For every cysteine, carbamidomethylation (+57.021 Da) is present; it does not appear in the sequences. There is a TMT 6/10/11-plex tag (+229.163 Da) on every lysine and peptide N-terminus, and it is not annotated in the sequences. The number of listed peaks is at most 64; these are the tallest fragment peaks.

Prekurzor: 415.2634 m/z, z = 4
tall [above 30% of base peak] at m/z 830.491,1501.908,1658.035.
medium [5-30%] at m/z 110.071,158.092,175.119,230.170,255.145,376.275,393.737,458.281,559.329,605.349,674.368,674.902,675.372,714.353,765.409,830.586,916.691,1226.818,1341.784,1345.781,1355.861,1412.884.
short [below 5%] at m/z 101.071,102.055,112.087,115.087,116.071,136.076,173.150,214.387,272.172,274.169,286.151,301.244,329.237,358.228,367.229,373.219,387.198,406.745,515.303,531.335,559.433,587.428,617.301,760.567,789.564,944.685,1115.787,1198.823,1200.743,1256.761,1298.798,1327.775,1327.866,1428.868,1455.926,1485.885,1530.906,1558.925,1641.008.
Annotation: 1658.035 parent, 230.170 cleaved tag, 175.119 y(1), 714.353 y(7), 916.691 a(2), 1412.884 b(7), 1355.861 b(6), 1226.818 b(5), 158.092 y(1)-NH3, 944.685 b(2), 112.087 imm R-NH3, 1198.823 a(5), 559.433 a(1), 1327.866 a(6), 587.428 b(1), 617.301 y(6), 102.055 imm E, 286.151 y(3)-NH3, 101.071 imm Q
Sequences that fit:
1) KKPGQEGAR	highly likely
PTMs: only the fixed ones
Chemical formula: C64[13C]12H131N18[15N]3O19
Monoisotopic mass: 1657.0244 Da
Error: +0.1 ppm
Matched intensity: 32%
Cleavages seen: 7 of 8
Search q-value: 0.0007
Protein match: Small ribosomal subunit protein uS9m (MRPS9, P82933)
Location: 380-388
Species: Homo sapiens
Stretches of unproven order: G4-Q5

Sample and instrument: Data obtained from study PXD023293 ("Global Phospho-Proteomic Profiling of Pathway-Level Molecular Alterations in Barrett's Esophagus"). Material from Homo sapiens was analysed. Sample details: material: esophageal biopsy; multiplexed: Barrett's esophagus, paired adjacent normal and non-Barrett's control biopsies. enzyme=trypsin. Instrument for these spectra: Q Exactive HF-X. These are deconvoluted peaks, so an ion of higher charge, the precursor included, can appear at its 1+ m/z.